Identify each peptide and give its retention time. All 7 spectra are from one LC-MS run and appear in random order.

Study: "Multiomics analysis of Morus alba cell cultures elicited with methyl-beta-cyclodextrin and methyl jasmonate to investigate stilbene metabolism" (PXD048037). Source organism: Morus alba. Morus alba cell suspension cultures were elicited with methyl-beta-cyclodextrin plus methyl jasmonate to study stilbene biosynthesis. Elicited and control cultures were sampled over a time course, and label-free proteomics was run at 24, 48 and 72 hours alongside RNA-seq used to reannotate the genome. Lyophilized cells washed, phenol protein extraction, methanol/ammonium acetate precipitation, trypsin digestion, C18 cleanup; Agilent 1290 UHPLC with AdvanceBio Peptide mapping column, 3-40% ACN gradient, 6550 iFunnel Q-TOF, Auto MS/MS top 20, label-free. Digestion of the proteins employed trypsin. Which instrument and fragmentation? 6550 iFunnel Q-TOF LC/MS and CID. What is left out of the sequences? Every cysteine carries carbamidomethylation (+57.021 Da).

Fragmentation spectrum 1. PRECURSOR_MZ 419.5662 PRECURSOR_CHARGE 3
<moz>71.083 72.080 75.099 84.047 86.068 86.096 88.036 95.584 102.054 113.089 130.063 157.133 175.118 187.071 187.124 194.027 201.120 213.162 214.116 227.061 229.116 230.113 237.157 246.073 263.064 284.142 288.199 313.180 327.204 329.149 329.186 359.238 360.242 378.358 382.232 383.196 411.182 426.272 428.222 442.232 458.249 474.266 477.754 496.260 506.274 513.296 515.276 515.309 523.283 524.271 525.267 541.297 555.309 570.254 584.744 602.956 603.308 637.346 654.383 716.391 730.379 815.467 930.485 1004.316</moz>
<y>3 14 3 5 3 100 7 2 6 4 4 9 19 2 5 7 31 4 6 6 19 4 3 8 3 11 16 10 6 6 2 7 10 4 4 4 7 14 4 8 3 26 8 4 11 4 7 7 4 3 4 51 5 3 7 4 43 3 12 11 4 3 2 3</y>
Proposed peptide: DLVNVLEDAIR
How sure: high, 99%
Explained peaks: 86.10 is immonium L/I; 541.30 is b5; 603.31 is y5; 201.12 is a2; 474.27 is y4; 229.12 is b2; 175.12 is y1; 288.20 is y2; 426.27 is int LVNV; 72.08 is immonium V; 654.38 is b6; 716.39 is y6; 506.27 is y9-NH3++; 442.23 is b4; 359.24 is y3; 102.05 is immonium E; 214.12 is int VN; 327.20 is int LVN; 523.28 is b5-H2O; 524.27 is b5-NH3; 815.47 is y7; 637.35 is b6-NH3; 187.07 is int DA
Eluted at 89.2 min

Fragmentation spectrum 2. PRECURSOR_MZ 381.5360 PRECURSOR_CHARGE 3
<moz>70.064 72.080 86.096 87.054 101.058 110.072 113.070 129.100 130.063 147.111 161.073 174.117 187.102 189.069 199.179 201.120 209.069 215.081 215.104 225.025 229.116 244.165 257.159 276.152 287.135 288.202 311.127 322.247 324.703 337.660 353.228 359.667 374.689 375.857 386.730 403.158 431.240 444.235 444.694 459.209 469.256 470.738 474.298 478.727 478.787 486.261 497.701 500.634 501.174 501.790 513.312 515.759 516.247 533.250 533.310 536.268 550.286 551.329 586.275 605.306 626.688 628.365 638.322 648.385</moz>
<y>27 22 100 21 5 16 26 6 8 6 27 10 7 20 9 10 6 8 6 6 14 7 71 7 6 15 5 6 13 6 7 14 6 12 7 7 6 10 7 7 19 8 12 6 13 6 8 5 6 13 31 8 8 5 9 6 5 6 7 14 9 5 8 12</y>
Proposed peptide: GMVDLNPQLR
How sure: fairly high, 90%
Explained peaks: 86.10 is immonium L/I; 257.16 is y4++; 513.31 is y4; 70.06 is immonium P; 161.07 is a2; 72.08 is immonium V; 87.05 is immonium N; 189.07 is b2; 469.26 is y8-NH3++; 288.20 is y2; 229.12 is int DL; 375.86 is precursor-NH3+++; 516.25 is b5; 403.16 is b4
Eluted at 48.9 min

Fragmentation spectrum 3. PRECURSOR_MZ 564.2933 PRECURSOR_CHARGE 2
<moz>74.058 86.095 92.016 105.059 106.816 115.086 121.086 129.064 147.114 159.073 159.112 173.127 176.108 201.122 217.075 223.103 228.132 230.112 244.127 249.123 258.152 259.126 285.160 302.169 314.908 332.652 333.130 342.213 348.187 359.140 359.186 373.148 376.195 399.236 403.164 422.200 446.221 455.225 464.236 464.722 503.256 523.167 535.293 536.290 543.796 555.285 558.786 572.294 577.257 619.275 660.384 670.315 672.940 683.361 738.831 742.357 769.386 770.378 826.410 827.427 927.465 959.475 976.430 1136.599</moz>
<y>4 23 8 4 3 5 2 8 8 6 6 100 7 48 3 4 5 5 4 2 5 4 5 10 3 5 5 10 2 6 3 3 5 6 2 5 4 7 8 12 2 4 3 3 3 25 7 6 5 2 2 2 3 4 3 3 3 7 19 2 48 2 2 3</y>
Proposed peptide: SITGSFIGSMK
How sure: high, 99%
Explained peaks: 173.13 is a2; 927.47 is y9; 201.12 is b2; 555.29 is precursor-H2O++; 86.10 is immonium L/I; 826.41 is y8; 302.17 is b3; 464.24 is y9++; 147.11 is y1; 455.23 is y9-H2O++; 422.20 is y4; 376.20 is y7-H2O++; 446.22 is b5; 769.39 is y7; 535.29 is y5; 359.19 is b4
Eluted at 52.8 min

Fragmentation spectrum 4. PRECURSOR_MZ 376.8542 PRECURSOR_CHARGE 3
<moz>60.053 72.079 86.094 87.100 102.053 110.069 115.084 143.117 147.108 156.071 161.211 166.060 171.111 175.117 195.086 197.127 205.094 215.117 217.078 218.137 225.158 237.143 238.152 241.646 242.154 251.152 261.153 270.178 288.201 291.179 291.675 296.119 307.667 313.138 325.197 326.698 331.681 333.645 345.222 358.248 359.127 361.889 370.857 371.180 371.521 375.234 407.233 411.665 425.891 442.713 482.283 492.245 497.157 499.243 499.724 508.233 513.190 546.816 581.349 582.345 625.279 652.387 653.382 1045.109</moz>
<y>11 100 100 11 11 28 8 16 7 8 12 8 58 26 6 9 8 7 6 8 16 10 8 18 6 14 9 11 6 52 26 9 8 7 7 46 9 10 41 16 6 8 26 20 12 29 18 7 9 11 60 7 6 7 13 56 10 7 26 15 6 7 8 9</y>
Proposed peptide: LMHDQESLR
How sure: high, 99%
Explained peaks: 86.09 is immonium L/I; 508.23 is y8++; 375.23 is y3; 110.07 is immonium H; 370.86 is precursor-H2O+++; 175.12 is y1; 371.18 is precursor-NH3+++; 499.72 is y8-NH3++; 102.05 is immonium E; 442.71 is y7++; 307.67 is y5-H2O++; 313.14 is b5++; 625.28 is b5; 288.20 is y2
Eluted at 15.4 min

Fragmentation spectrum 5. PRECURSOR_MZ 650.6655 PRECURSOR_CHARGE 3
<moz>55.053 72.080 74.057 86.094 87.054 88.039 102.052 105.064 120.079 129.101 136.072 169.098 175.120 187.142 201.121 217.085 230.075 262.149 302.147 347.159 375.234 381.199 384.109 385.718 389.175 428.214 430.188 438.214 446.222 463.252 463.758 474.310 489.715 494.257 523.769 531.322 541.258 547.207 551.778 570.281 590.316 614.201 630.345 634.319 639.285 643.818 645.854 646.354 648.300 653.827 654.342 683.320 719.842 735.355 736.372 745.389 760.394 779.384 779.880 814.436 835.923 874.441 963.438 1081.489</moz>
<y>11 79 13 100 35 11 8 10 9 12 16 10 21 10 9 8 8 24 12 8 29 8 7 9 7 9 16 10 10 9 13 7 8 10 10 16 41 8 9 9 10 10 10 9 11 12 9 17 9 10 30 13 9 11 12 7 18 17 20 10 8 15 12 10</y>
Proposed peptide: VDSQFASLDLNNDGVLSR
How sure: fairly high, 90%
Explained peaks: 86.09 is immonium L/I; 72.08 is immonium V; 87.05 is immonium N; 375.23 is y3; 262.15 is y2; 175.12 is y1; 760.39 is y7; 646.35 is y6; 531.32 is y5; 430.19 is b4; 874.44 is y8; 963.44 is b9; 88.04 is immonium D; 494.26 is y9++; 648.30 is b6; 551.78 is y10++; 120.08 is immonium F; 230.08 is int ND; 474.31 is y4
Eluted at 66.2 min

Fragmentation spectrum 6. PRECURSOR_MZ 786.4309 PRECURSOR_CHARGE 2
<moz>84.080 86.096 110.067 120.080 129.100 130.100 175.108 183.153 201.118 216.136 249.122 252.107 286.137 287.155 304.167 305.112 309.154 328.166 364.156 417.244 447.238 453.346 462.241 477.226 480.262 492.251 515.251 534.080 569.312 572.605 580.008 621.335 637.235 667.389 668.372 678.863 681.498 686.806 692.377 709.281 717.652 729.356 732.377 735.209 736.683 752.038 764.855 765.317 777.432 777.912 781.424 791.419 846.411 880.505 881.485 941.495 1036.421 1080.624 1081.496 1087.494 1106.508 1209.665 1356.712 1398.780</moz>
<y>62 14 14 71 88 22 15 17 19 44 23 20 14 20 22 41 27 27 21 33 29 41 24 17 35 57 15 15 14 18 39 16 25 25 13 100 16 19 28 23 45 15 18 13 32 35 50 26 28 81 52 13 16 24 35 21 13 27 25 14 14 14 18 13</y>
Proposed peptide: SKFESLVNHLIER
How sure: high, 99%
Explained peaks: 678.86 is y11++; 777.91 is precursor-NH3++; 120.08 is immonium F; 84.08 is immonium K-NH3; 492.25 is b4; 781.42 is y6; 216.14 is b2; 417.24 is y3; 777.43 is precursor-H2O++; 1080.62 is y9; 667.39 is y5; 880.51 is y7; 304.17 is y2; 1356.71 is y11; 569.31 is b10-H2O++; 86.10 is immonium L/I; 1209.67 is y10; 791.42 is b7
Eluted at 61.0 min

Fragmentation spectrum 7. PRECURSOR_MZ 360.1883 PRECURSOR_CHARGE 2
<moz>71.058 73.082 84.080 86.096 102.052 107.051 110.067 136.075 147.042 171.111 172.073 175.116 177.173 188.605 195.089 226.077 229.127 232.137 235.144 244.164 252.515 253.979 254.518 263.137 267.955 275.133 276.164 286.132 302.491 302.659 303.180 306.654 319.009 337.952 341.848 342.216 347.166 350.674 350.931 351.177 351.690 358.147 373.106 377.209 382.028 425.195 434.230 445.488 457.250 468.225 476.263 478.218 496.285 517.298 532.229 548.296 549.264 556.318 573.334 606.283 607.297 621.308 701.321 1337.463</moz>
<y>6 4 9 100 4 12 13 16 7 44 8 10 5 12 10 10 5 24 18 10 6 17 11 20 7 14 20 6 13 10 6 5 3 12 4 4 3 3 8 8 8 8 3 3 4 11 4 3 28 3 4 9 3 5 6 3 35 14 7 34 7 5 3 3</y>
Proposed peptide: LGDGTTR
How sure: high, 99%
Explained peaks: 86.10 is immonium L/I; 171.11 is b2; 549.26 is y5; 606.28 is y6; 276.16 is y2; 275.13 is y5++; 175.12 is y1; 351.18 is precursor-H2O++; 532.23 is y5-NH3; 286.13 is b3; 434.23 is y4; 377.21 is y3
Eluted at 3.9 min